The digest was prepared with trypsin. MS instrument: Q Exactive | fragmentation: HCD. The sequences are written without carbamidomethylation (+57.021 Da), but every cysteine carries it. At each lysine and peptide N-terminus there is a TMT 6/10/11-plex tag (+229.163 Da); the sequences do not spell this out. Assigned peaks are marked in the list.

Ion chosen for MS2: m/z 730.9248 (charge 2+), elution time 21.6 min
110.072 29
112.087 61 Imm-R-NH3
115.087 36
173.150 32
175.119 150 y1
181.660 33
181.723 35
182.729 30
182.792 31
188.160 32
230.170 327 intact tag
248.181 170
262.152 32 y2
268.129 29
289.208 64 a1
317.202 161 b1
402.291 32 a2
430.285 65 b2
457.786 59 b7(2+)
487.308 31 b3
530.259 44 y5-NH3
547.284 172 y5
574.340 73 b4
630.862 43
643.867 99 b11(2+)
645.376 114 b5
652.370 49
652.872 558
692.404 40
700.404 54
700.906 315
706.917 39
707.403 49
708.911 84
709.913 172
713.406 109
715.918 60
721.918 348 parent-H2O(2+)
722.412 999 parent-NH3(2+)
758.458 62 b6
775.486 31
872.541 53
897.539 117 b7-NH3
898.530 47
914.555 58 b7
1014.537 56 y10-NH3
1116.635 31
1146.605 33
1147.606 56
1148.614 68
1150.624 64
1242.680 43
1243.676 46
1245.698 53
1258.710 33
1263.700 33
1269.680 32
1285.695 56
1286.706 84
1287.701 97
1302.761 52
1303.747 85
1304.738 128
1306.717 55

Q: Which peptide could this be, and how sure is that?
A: SLGSALRPSTSR
How sure: 99%
Lower-ranked matches: none

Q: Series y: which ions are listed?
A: y1, y2 and y5.

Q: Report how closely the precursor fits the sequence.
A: Computed m/z 730.9228, giving +2.8 ppm error.